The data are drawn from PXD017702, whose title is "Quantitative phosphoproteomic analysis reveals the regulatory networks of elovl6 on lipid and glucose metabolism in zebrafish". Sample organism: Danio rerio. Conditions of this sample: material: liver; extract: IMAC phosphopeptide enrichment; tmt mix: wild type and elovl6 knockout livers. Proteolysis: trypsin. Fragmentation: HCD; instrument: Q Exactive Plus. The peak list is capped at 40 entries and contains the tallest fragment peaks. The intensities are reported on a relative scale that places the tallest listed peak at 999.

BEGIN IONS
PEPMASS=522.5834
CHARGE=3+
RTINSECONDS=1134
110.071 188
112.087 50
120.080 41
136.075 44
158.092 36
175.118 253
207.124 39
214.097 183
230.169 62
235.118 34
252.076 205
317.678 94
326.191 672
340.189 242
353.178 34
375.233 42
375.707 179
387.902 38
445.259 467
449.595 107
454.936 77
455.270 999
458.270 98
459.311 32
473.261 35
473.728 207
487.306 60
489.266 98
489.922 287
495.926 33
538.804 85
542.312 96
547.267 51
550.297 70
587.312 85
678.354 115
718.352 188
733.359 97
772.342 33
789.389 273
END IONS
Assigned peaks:
  175.118 y1
  375.233 y3
  445.259 b2
  542.312 b3
  340.189 b4++
  375.707 b5++
  158.092 y1-NH3
  458.270 y4-H3PO4
  587.312 y5-H3PO4
  718.352 y6-H3PO4
  789.389 y7-H3PO4
  547.267 b8-H3PO4++
  489.922 p-H3PO4+++
  207.124 int. PH-CO
  235.118 int. PH
  110.071 immonium H
  112.087 immonium R-NH3
  230.169 whole tag
Matches:
1. [+229.1629]-TNPHAMET[+79.9663]ISR	0.98
PTMs: a TMT 6/10/11-plex tag on the N-terminus and phosphorylation on T8; Elemental formula: C59[13C]4H106N18[15N]O23PS; Theoretical neutral mass: 1564.7272 Da; Precursor error: +0.8 ppm; Share of listed intensity explained: 44%; Bonds covered: 6 of 10; Protein: phosphoenolpyruvate carboxykinase (GTP) (pck2, Q6P3H6); Neutral mass: 1564.728 Da; Stretches of unproven order: T1-N2, M6-T8, I9-S10